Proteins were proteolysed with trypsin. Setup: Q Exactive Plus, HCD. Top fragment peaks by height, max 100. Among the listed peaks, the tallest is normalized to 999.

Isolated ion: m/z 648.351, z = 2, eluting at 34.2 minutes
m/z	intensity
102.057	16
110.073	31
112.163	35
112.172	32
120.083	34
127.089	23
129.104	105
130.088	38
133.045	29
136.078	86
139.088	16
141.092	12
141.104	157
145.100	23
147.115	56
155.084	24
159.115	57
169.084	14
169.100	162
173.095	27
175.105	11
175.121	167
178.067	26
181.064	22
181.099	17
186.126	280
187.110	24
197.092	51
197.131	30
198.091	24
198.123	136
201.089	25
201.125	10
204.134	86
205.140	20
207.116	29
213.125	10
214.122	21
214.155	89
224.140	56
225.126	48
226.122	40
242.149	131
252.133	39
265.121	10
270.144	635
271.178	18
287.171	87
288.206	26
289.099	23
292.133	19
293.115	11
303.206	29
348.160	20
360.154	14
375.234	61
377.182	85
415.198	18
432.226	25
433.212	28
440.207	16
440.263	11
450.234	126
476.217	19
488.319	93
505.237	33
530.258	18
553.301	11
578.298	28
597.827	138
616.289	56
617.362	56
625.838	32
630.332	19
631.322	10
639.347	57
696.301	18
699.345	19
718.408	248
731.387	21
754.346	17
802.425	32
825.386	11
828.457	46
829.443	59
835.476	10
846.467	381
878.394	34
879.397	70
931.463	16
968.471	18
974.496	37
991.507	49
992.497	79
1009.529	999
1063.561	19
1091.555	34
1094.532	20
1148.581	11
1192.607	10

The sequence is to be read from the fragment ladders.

From precursor m/z 648.351 and charge 2+, the neutral mass comes to 1294.687 Da.

The y ladder begins at 19.018 (water plus a proton) and is read from the C-terminus:
y1 175.121: +156.103 = R
y2 288.206: +113.085 = L/I
y3 375.234: +87.028 = S
y4 488.319: +113.085 = L/I
y5 617.362: +129.043 = E
y6 718.408: +101.046 = T
y7 846.467: +128.059 = Q
y8 1009.529: +163.062 = Y
MH+ exceeds the last y ion by 286.17, corresponding to a gap that this step does not resolve

b series from the N-terminal end, starting value H+ (1.007):
b? 287.171: +286.164 = a gap that this step does not resolve
b? 450.234: +163.063 = Y
b? 578.298: +128.064 = Q

These singly charged ions give only part of the sequence: {286.164}YQTELSLR. Mass does not tell L from I, so L stands for either.

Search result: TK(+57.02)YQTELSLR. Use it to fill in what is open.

286.164 = TK(+57.02) (calculated 286.164)
The whole peptide comes to 1294.688 Da, against 1294.687 measured.

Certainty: 0.90
Matched peaks: 175.12 is y1 | 288.21 is y2 | 375.23 is y3 | 488.32 is y4 | 617.36 is y5 | 718.41 is y6 | 846.47 is y7 | 1009.53 is y8 | 597.83 is y9^2 | 287.17 is b2 | 450.23 is b3 | 578.30 is b4 | 271.18 is y2-NH3 | 828.46 is y7-H2O | 829.44 is y7-NH3 | 992.50 is y8-NH3 | 270.14 is b2-NH3 | 432.23 is b3-H2O | 433.21 is b3-NH3 | 639.35 is precursor-H2O^2 | 201.13 is internal-LS | 136.08 is imm(Y)